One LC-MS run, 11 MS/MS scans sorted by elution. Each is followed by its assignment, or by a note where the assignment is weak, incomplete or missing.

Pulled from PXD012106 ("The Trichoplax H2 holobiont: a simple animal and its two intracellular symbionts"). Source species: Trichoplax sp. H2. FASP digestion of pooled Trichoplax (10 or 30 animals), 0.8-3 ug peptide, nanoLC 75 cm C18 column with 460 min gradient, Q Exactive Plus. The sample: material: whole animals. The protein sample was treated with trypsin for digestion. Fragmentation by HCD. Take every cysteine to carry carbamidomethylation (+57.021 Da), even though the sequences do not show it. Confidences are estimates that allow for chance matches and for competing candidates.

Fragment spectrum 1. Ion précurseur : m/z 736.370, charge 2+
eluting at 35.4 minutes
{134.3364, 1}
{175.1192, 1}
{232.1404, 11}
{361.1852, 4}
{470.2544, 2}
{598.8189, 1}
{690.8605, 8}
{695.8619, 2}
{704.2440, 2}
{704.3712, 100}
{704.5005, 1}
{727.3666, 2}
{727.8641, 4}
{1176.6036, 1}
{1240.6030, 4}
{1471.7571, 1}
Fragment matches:
mz,ion
175.1192,y1
232.1404,y2
361.1852,y3
470.2544,y8++
1240.6030,b10
1176.6036,b10-CH4SO
704.3712,p-CH4SO++
727.3666,p-H2O++
727.8641,p-NH3++
Best match: M[Oxidation]KQEPVRPEEGR
Confidence in the match: 90%
Formula: C60H102N20O21S
Cleavages seen: 4 of 11
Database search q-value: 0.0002
Order not fixed by the main ion series: M1-E4, P5-E9

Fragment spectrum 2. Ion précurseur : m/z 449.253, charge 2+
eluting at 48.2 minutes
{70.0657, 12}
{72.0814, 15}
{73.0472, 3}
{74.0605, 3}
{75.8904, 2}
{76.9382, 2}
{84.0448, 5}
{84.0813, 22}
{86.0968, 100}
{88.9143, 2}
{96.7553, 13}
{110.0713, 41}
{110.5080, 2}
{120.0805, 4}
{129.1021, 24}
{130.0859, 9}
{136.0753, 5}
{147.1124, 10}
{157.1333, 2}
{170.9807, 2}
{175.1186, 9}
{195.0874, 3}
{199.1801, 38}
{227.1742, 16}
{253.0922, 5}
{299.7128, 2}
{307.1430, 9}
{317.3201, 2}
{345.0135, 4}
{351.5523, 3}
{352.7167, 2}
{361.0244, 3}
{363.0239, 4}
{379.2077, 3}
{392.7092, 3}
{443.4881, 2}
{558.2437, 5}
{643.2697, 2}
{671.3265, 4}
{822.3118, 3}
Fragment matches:
mz,ion
147.1124,y1
307.1430,y2
558.2437,y4
671.3265,y5
392.7092,y6++
227.1742,b2
129.1021,y1-H2O
130.0859,y1-NH3
199.1801,a2
84.0813,K-NH3 immonium
86.0968,L/I immonium
110.0713,H immonium
Best match: LLINHCK
Confidence in the match: 98%
Formula: C39H68N12O10S
Cleavages seen: 5 of 6
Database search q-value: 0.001
Order not fixed by the main ion series: N4-H5

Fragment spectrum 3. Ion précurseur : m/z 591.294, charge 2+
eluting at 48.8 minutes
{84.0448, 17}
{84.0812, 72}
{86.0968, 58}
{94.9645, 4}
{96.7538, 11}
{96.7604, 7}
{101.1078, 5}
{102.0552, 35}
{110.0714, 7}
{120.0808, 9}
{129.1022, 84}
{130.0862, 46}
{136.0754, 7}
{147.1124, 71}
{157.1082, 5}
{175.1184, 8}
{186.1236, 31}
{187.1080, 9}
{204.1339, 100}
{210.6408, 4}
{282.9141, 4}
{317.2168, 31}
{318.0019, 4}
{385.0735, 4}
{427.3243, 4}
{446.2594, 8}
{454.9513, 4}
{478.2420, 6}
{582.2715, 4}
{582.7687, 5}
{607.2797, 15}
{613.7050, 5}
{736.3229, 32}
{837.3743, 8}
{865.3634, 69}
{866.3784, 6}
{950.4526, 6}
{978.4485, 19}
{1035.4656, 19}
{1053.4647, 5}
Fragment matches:
mz,ion
147.1124,y1
204.1339,y2
317.2168,y3
446.2594,y4
478.2420,b4
607.2797,b5
736.3229,b6
865.3634,b7
978.4485,b8
1035.4656,b9
129.1022,y1-H2O
130.0862,y1-NH3
186.1236,y2-H2O
187.1080,y2-NH3
950.4526,y8-H2O
837.3743,a7
84.0448,E-H2O immonium
84.0812,K-NH3 immonium
86.0968,L/I immonium
101.1078,K immonium
102.0552,E immonium
136.0754,Y immonium
Best match: RGYTEEELGK
Confidence in the match: 99%
Formula: C50H80N14O19
Cleavages seen: 6 of 9
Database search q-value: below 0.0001
Order not fixed by the main ion series: R1-T4

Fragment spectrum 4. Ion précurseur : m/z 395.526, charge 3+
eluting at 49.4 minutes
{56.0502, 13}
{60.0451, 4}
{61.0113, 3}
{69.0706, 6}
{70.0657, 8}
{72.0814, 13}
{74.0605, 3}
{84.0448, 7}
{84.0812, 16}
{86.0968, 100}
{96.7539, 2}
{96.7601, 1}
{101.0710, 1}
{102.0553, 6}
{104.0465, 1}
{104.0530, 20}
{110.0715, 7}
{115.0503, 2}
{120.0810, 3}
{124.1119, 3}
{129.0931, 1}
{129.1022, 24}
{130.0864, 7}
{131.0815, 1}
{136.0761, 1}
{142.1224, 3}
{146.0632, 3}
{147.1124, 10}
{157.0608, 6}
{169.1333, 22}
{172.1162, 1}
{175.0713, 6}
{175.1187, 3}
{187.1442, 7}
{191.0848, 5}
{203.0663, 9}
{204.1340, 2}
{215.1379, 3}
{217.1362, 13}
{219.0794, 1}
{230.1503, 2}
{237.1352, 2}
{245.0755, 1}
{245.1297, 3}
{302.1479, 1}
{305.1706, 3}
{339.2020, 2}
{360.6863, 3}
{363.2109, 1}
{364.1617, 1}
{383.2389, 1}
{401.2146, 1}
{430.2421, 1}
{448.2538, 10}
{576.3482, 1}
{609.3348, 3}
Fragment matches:
mz,ion
147.1124,y1
74.0605,y1++
383.2389,y3
609.3348,y5
305.1706,y5++
245.1297,b2
129.1022,y1-H2O
130.0864,y1-NH3
360.6863,y6-H2O++
217.1362,a2
175.0713,internal-SD-CO
191.0848,internal-MS-CO
203.0663,internal-SD
219.0794,internal-MS
237.1352,internal-HV
245.0755,internal-DE
364.1617,internal-PEH
60.0451,S immonium
70.0657,P immonium
72.0814,V immonium
84.0448,E-H2O immonium
84.0812,K-NH3 immonium
86.0968,L/I immonium
102.0553,E immonium
104.0530,M immonium
110.0715,H immonium
Best match: IMSDEPEHVK
Confidence in the match: 90%
Formula: C50H81N13O18S
Cleavages seen: 4 of 9
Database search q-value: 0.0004
Order not fixed by the main ion series: I1-M2, S3-E5, P6-E7, H8-V9

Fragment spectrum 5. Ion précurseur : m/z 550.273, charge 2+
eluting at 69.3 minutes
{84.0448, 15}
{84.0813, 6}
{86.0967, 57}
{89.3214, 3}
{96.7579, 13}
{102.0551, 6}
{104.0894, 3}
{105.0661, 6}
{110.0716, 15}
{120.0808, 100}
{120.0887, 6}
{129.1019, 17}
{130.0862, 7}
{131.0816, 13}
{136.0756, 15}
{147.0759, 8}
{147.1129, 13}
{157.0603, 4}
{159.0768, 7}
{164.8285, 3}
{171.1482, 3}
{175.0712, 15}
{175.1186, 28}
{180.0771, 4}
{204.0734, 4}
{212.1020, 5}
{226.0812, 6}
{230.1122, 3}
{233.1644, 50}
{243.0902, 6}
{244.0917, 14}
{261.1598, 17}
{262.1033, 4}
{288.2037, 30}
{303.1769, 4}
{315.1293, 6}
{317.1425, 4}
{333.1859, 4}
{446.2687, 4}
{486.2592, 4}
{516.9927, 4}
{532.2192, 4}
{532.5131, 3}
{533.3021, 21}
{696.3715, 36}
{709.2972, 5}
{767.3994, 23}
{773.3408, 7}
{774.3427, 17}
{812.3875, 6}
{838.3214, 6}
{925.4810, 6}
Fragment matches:
mz,ion
175.1186,y1
333.1859,y3
446.2687,y4
533.3021,y5
696.3715,y6
767.3994,y7
925.4810,y9
175.0712,b2
262.1033,b3
157.0603,b2-H2O
244.0917,b3-H2O
315.1293,b4-H2O
147.0759,a2
212.1020,internal-SAA-H2O
230.1122,internal-SAA
317.1425,internal-SSAA
86.0967,L/I immonium
136.0756,Y immonium
Best match: SSSAAYSLSAR
Confidence in the match: 99%
Formula: C45H74N14O18
Cleavages seen: 8 of 10
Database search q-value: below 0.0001
Order not fixed by the main ion series: S9-A10

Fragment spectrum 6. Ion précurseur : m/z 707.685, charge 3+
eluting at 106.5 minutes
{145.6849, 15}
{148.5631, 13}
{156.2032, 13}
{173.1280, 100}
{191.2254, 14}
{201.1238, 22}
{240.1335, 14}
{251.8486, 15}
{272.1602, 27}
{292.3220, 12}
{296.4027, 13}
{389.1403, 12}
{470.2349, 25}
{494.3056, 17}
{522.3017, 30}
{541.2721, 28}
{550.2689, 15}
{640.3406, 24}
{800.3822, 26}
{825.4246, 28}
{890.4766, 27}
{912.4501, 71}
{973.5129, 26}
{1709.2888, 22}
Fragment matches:
mz,ion
470.2349,y4
541.2721,y5
640.3406,y6
825.4246,y8
912.4501,y9
800.3822,y16++
201.1238,b2
272.1602,b3
522.3017,b5
890.4766,b9
973.5129,b10-H2O
173.1280,a2
494.3056,a5
Best match: SLAIHPDGVTM[Oxidation]ASGQVAGHEK
Confidence in the match: 90%
Formula: C89H145N27O31S
Cleavages seen: 9 of 20
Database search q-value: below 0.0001
Order not fixed by the main ion series: S1-L2, I4-H5, P6-V9, T10-A12, G14-Q15, G18-K21

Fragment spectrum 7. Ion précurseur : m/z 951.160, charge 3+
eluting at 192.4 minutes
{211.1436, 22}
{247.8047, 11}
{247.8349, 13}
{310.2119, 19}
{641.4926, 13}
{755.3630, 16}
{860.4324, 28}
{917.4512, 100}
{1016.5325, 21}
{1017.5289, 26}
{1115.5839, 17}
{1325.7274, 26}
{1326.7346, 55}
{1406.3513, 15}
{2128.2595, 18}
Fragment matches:
mz,ion
860.4324,y8
917.4512,y9
1016.5325,y10
1115.5839,y11
1325.7274,y13
755.3630,b14-NH3++
211.1436,internal-PI
310.2119,internal-PIV
1017.5289,y10 M+1
Best match: QIKDAPQNSEISSQPIVVGPTVDSDVK
Confidence in the match: 60%
Not ruled out: something else, probability 40%

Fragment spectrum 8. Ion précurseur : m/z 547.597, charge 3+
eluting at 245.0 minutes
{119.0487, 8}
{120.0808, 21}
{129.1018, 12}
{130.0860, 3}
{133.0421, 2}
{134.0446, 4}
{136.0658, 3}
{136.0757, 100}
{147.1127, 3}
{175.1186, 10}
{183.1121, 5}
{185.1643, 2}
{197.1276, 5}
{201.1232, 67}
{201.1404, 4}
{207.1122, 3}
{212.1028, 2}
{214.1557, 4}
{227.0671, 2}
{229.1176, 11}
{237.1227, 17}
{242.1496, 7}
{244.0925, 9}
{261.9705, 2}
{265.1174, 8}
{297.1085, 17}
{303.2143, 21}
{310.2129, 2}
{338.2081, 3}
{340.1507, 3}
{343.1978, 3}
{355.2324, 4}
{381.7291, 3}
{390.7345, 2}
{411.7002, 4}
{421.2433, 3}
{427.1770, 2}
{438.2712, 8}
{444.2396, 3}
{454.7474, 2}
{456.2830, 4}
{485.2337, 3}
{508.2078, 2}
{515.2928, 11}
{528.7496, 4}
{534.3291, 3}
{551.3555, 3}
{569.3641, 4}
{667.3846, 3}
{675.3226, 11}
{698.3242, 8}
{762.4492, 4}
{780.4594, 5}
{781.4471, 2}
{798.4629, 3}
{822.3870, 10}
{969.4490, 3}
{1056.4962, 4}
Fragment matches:
mz,ion
175.1186,y1
303.2143,y2
515.2928,y4
675.3226,y5
822.3870,y6
411.7002,y6++
485.2337,y7++
1056.4962,y8
528.7496,y8++
229.1176,b2
698.3242,y11-NH3++
340.1507,b3-NH3
201.1232,a2
120.0808,F immonium
133.0421,C(cam) immonium
Best match: DLQDLSFFCPDKR
Confidence in the match: 99%
Formula: C72H109N19O23S
Cleavages seen: 8 of 12
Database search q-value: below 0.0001
Order not fixed by the main ion series: D1-L2, Q3-L5, P10-D11

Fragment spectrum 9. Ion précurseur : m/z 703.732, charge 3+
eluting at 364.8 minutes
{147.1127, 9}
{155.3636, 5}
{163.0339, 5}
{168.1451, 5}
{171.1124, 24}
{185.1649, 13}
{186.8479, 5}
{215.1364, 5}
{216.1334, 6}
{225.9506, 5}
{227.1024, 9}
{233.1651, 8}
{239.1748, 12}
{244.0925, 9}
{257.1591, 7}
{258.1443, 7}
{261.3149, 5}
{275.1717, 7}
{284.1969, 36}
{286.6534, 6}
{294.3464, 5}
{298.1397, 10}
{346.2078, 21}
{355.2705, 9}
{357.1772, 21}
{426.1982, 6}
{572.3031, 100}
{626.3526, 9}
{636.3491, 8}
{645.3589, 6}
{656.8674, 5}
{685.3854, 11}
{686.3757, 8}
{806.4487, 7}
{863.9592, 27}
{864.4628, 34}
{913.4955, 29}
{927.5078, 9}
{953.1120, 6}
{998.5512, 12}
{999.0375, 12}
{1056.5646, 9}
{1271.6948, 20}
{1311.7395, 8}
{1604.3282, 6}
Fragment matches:
mz,ion
147.1127,y1
275.1717,y2
346.2078,y3
572.3031,y5
286.6534,y5++
685.3854,y6
927.5078,y8
1056.5646,y9
1271.6948,y11
636.3491,y11++
806.4487,y14++
863.9592,y15++
913.4955,y16++
998.5512,y18++
171.1124,b2
284.1969,b3
626.3526,b6
257.1591,y2-H2O
258.1443,y2-NH3
216.1334,internal-SK
227.1024,internal-PE
244.0925,internal-DQ
298.1397,internal-PEA
357.1772,internal-DQL
426.1982,internal-PEAQ
864.4628,y15++ M+1
Best match: LGLVDQLVSKEELLPEAQK
Confidence in the match: 99%
Formula: C94H161N23O31
Cleavages seen: 14 of 18
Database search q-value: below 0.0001
Order not fixed by the main ion series: L7-V8, S9-K10, E12-L13, P15-E16

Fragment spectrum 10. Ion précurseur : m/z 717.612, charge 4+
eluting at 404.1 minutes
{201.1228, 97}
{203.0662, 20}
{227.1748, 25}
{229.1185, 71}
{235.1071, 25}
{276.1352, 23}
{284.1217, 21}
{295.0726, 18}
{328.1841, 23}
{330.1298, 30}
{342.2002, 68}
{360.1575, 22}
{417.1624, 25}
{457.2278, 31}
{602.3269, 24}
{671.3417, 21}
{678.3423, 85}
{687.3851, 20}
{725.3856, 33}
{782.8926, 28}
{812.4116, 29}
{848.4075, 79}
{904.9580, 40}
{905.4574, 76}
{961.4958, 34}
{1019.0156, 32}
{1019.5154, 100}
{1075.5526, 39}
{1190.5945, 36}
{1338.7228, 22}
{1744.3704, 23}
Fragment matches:
mz,ion
678.3423,y6
725.3856,y13++
782.8926,y14++
848.4075,y15++
904.9580,y16++
961.4958,y17++
1019.0156,y18++
1075.5526,y19++
328.1841,internal-VDL
330.1298,internal-DVD
342.2002,internal-DLL
360.1575,internal-LMD
417.1624,internal-SDVD
457.2278,internal-DLLD
905.4574,y16++ M+1
Best match: STSDVDLLDILMDIKDETGKPAFTDK
Confidence in the match: 90%
Formula: C124H203N29O46S
Cleavages seen: 8 of 25
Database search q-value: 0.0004
Order not fixed by the main ion series: S1-L7, I14-K20, P21-K26

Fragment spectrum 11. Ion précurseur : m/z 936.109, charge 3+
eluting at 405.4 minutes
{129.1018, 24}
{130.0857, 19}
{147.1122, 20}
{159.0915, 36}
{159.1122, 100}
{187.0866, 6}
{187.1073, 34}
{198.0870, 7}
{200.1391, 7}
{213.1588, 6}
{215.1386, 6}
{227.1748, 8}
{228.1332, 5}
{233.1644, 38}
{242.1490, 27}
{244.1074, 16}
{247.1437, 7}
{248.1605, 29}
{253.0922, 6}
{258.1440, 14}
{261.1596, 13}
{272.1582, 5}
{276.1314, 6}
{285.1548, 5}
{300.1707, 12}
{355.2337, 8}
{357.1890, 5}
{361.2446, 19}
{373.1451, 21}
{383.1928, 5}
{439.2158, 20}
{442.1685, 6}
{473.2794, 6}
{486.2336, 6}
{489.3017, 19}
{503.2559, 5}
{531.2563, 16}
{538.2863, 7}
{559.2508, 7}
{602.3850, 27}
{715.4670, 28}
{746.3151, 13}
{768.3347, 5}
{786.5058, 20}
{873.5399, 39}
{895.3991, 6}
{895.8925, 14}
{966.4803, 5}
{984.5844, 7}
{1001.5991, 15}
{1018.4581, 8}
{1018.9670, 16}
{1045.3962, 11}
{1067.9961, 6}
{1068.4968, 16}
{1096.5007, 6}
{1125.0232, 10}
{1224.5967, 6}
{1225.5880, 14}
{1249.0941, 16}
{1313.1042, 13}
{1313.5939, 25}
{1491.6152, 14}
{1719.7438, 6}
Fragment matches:
mz,ion
147.1122,y1
439.2158,y3
538.2863,y4
768.3347,y6
1491.6152,y12
746.3151,y12++
895.3991,y15++
1018.4581,y17++
1067.9961,y18++
187.1073,b2
559.2508,b5
129.1018,y1-H2O
130.0857,y1-NH3
258.1440,y2-H2O
1068.4968,b19-H2O++
159.1122,a2
531.2563,a5
285.1548,internal-VAN
357.1890,internal-GWI
486.2336,internal-EGWI
159.0915,W immonium
1018.9670,y17++ M+1
Best match: SVEGWIVFVANIHEEAQEDDVYEK
Confidence in the match: 90%
Formula: C126H184N30O43
Cleavages seen: 10 of 23
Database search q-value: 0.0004
Order not fixed by the main ion series: S1-V2, E3-W5, F8-V9, A10-I12, H13-E18, Y22-E23
Further peaks fit a co-eluting peptide: IFQNIGVHDAEILELDERDDGDEIQSALLQLTK (4+, m/z 935.23): y2 248.1605, b2 261.1596, y3 361.2446, y4 489.3017, b4 503.2559, y5 602.3850, y6 715.4670, y7 786.5058, y8 873.5399, y9 1001.5991, b11 1224.5967